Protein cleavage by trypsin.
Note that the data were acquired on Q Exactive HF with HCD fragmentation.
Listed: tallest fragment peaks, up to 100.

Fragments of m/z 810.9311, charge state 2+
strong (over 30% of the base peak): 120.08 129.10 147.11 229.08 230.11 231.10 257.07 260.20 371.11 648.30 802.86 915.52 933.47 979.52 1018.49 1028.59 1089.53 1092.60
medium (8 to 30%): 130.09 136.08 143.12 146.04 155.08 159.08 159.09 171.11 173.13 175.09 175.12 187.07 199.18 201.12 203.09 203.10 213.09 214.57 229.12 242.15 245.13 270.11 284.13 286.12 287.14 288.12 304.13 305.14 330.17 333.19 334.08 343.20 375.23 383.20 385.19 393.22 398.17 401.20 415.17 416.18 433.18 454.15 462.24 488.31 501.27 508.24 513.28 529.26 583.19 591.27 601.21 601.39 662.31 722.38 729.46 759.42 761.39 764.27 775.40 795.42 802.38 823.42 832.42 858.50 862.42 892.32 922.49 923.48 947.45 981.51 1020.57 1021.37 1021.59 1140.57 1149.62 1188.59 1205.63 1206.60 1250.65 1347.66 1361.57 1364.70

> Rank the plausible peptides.
* GETQILGVTTLDM[Oxidation]VK, 0.99

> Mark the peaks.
[(129.10, "y(1)-H2O"), (130.09, "y(1)-NH3"), (147.11, "y(1)"), (159.08, "a(2)"), (187.07, "b(2)"), (270.11, "b(3)-H2O"), (288.12, "b(3)"), (393.22, "y(3)"), (398.17, "b(4)-H2O"), (416.18, "b(4)"), (501.27, "a(5)"), (508.24, "y(4)"), (529.26, "b(5)"), (722.38, "y(6)"), (759.42, "y(7)-CH4SO"), (823.42, "y(7)"), (858.50, "y(8)-CH4SO"), (915.52, "y(9)-CH4SO"), (922.49, "y(8)"), (979.52, "y(9)"), (1028.59, "y(10)-CH4SO"), (1092.60, "y(10)")]
Apparently also in the isolation window: MATEVAADALGEEWK (2+), giving b(2) 203.09, b(3) 304.13, y(2) 333.19, b(4) 433.18, y(3) 462.24, y(5) 648.30, y(6) 761.39, y(7) 832.42, y(8) 947.45, y(9) 1018.49, y(10) 1089.53, y(11) 1188.59